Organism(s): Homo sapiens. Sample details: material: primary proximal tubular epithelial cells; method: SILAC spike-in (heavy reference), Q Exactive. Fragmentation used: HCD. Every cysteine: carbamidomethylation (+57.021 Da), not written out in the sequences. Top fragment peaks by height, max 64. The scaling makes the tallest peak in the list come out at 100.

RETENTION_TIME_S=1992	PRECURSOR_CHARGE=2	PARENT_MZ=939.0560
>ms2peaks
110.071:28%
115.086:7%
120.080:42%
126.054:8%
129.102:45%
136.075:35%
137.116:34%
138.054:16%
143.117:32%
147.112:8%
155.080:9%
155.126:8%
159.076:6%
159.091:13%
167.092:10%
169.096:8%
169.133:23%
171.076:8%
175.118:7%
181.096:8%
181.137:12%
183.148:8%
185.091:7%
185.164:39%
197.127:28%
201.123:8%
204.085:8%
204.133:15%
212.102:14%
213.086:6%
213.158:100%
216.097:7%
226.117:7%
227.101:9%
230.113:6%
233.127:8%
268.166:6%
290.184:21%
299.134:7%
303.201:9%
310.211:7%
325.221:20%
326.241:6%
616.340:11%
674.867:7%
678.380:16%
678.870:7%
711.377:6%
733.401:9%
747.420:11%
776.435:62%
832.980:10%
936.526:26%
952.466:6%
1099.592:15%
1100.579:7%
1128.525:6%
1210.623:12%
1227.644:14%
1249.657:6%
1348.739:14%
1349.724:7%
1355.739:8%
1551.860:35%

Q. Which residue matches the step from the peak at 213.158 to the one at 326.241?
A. It works out to 113.083, which fits leucine or isoleucine (L/I) (residue mass 113.084).

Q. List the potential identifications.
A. VLIPVKQYPKFNFVGK
Confidence: 99%

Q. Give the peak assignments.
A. b2 (213.158), y13++ (776.435), y1-H2O (129.102), imm(F) (120.080), a2 (185.164), imm(Y) (136.075), y13 (1551.860), PV internal (197.127), y8 (936.526), PV-CO internal (169.133), PVK internal (325.221), y11++ (678.380), y2 (204.133), y9 (1099.592), y10 (1227.644), y10-NH3 (1210.623), PVKQY internal (616.340), y14++ (832.980), PKFNFV internal (733.401), y3 (303.201), y1 (147.112), y11 (1355.739), IPV internal (310.211), b3 (326.241), y6 (711.377)

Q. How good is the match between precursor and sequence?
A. The theoretical m/z is 939.0560, which gives an error of 0.0 ppm.

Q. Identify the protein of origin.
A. KH domain-containing, RNA-binding, signal transduction-associated protein 1 (KHDRBS1, Q07666), residues 160 to 175; the same sequence is also encoded elsewhere (other genes: 1).